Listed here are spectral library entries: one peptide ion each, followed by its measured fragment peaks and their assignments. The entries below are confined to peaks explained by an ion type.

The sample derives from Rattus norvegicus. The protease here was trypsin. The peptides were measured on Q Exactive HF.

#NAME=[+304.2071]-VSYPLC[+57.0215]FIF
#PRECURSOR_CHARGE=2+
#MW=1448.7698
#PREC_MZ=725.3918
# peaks
654.38 999 (b3)
120.08 464 (imm(F))
865.52 217 (b5 iso1)
636.37 202 (b3-H2O)
864.51 201 (b5)
1024.54 182 (b6)
491.31 171 (b2)
751.43 156 (b4)
404.28 148 (b1)
626.38 106 (a3)
280.11 89 (internal-C[+57.0215]F-CO)
371.17 59 (internal-PLC[+57.0215])
308.11 55 (internal-C[+57.0215]F)
473.30 45 (b2-H2O)
183.15 42 (internal-PL-CO)
136.08 41 (imm(Y))
279.17 37 (y2)
376.29 35 (a1)
836.52 34 (a5)
837.52 34 (a5 iso1)
211.14 30 (internal-PL)
996.55 28 (a6)
305.21 23 (tag ion)
261.16 22 (y2-H2O)
166.09 17 (y1)
421.19 15 (internal-LC[+57.0215]F)
518.24 14 (internal-PLC[+57.0215]F)
$$$$
Probability correct: 99%

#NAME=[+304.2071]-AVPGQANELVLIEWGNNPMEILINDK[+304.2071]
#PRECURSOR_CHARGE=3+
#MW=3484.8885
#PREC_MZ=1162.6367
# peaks
1071.57 999 (b8)
475.32 569 (b2)
1283.73 438 (b10)
1184.66 416 (b9)
680.39 322 (y3)
906.56 262 (y5)
1376.78 253 (y9)
828.49 227 (b6)
793.47 223 (y4)
1396.81 200 (b11)
757.45 156 (b5)
451.32 153 (y1)
942.53 118 (b7)
487.26 108 (internal-MEIL)
597.26 105 (internal-PGQANE)
1509.90 97 (b12)
376.25 97 (b1)
566.35 94 (y2)
1019.64 94 (y6)
358.14 63 (internal-PME)
1661.89 63 (y12)
1638.94 60 (b13)
1148.69 56 (y7)
244.09 55 (internal-NE)
1167.62 54 (b9-NH3)
471.23 46 (internal-PMEI)
305.21 40 (tag ion)
159.09 40 (imm(W))
468.22 39 (internal-PGQAN)
1358.76 33 (y9-H2O)
1490.82 33 (y10)
1054.55 33 (b8-NH3)
283.14 32 (internal-PGQ)
1266.71 32 (b10-NH3)
315.13 29 (internal-ANE)
629.39 28 (b4)
472.19 24 (internal-NPME)
$$$$
Probability correct: 99%

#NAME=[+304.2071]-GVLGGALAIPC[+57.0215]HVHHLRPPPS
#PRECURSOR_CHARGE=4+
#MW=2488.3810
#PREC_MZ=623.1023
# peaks
1433.72 999 (y12)
759.47 732 (b6)
688.43 539 (b5)
940.51 389 (y8)
461.30 330 (b2)
110.07 309 (imm(H))
803.45 258 (y7)
397.21 216 (y4)
1546.81 215 (y13)
631.41 194 (b4)
1176.64 169 (y10)
574.39 148 (b3)
1039.58 142 (y9)
1617.84 128 (y14)
1336.67 122 (y11)
666.39 106 (y6)
943.59 96 (b8)
395.15 90 (internal-PC[+57.0215]H)
553.31 89 (y5)
731.47 89 (a6)
872.55 85 (b7)
300.16 81 (y3)
362.24 78 (b1)
157.13 74 (internal-AL-CO)
305.21 72 (tag ion)
494.22 68 (internal-PC[+57.0215]HV)
433.31 58 (a2)
631.28 54 (internal-PC[+57.0215]HVH)
185.13 49 (internal-AL)
1730.93 48 (y15)
768.34 44 (internal-PC[+57.0215]HVHH)
$$$$
Probability correct: 99%

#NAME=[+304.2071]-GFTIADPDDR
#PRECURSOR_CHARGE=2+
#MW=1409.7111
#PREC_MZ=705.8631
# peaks
502.23 999 (y4)
290.15 610 (y2)
909.50 441 (b6)
1410.72 422 (precursor)
175.12 402 (y1)
610.35 105 (b3)
305.21 86 (tag ion)
723.44 78 (b4)
485.20 77 (y4-NH3)
794.47 66 (b5)
1121.58 50 (b8)
362.24 44 (b1)
509.30 44 (b2)
120.08 43 (imm(F))
273.12 41 (y2-NH3)
158.09 35 (y1-NH3)
328.11 27 (internal-DPD)
481.31 25 (a2)
388.15 25 (y3-NH3)
112.09 24 (imm(R-NH3))
213.09 23 (internal-DP)
484.22 23 (y4-H2O)
695.45 22 (a4)
$$$$
Probability correct: 99%

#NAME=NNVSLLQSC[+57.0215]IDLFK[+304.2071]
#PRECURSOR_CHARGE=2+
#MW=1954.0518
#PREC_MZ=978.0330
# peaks
1186.65 999 (y7)
598.39 760 (y2)
451.32 732 (y1)
1314.71 624 (y8)
826.50 585 (y4)
229.09 532 (b2)
711.47 467 (y3)
1427.79 462 (y9)
1099.61 407 (y6)
328.16 398 (b3)
939.58 286 (y5)
510.27 242 (b5-H2O)
1297.68 241 (y8-NH3)
397.18 222 (b4-H2O)
1627.91 219 (y11)
415.19 152 (b4)
641.36 138 (b6)
1296.70 128 (y8-H2O)
624.34 127 (b6-NH3)
1540.87 120 (y10)
528.28 82 (b5)
212.07 81 (b2-NH3)
305.21 75 (tag ion)
398.17 70 (b4-NH3)
120.08 64 (imm(F))
311.13 60 (b3-NH3)
1168.64 57 (y7-H2O)
511.25 57 (b5-NH3)
$$$$
Probability correct: 99%